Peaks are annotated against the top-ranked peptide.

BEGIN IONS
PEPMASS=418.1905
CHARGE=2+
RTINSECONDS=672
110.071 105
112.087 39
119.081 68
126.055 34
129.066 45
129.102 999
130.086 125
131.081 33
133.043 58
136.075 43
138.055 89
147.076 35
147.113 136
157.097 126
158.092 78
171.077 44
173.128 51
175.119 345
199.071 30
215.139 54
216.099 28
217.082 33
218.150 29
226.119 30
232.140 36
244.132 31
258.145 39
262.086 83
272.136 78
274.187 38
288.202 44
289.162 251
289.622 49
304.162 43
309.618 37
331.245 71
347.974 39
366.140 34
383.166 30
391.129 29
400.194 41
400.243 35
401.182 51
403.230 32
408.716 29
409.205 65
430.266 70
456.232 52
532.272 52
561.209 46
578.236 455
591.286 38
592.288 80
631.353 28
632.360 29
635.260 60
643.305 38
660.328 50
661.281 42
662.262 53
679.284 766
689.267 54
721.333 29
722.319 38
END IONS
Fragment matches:
y1: 175.119
y2: 289.162
y4: 578.236
y4²⁺: 289.622
y5: 679.284
b2: 157.097
b3: 258.145
y1-NH3: 158.092
y2-NH3: 272.136
y3-H2O: 400.194
y3-NH3: 401.182
y4-NH3: 561.209
y5-NH3: 662.262
a2: 129.102
int TC(+57.02): 262.086
int TC(+57.02)E: 391.129
imm. R-NH3: 112.087
imm. C(cam): 133.043
Rank 1: GVTC(+57.02)ENR
Certainty: more likely than not, 65%
Precursor neutral mass: 834.366 Da

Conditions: The sample originates from Homo sapiens. Recorded for this sample: strain: HEK293T; material: cells; genotype: overexpression of Flag-tagged Amuc_2172; treatment: bait: Flag-Amuc_2172; extract: anti-Flag immunoprecipitation. The enzyme used for digestion was trypsin. How were the spectra acquired? On Orbitrap Fusion Lumos, using HCD.